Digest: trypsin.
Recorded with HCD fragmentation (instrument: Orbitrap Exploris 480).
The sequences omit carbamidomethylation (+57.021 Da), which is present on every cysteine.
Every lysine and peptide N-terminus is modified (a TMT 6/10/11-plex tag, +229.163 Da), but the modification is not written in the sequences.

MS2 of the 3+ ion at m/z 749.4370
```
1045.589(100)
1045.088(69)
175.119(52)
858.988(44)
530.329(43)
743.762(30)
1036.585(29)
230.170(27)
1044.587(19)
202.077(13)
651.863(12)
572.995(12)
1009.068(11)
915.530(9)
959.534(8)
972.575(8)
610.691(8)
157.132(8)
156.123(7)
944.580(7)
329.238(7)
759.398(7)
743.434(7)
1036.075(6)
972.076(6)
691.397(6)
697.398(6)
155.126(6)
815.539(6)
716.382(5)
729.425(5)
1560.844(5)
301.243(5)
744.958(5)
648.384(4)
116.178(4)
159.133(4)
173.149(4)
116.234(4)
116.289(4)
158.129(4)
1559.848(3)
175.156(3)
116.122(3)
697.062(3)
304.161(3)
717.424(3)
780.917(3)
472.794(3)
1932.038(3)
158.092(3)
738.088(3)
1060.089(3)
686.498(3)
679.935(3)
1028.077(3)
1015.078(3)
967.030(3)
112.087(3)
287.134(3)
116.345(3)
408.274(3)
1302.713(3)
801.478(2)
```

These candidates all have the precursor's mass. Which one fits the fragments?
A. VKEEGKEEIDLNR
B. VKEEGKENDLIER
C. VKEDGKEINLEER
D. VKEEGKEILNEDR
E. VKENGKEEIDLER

B
In terms of matched b and y ions, the counts are 15 for A, 20 for B, 11 for C, 15 for D and 13 for E.

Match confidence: 99%
Matched peaks: R-NH3 immonium = 112.087; y1-NH3 = 158.092; y1 = 175.119; whole tag = 230.170; y2-NH3 = 287.134; a1 = 301.243; y2 = 304.161; b1 = 329.238; b3++ = 408.274; b4++ = 472.794; y4 = 530.329; y9++ = 651.863; b6++ = 679.935; b2 = 686.498; y10++ = 716.382; prec-H2O+++ = 743.434; prec-NH3+++ = 743.762; y6 = 759.398; b8++ = 801.478; b3 = 815.539; b9++ = 858.988; b10++ = 915.530; b4 = 944.580; y12++ = 959.534; b11++ = 972.076; b11++ isotope = 972.575; b12-NH3++ = 1028.077; b12++ = 1036.585; y9 = 1302.713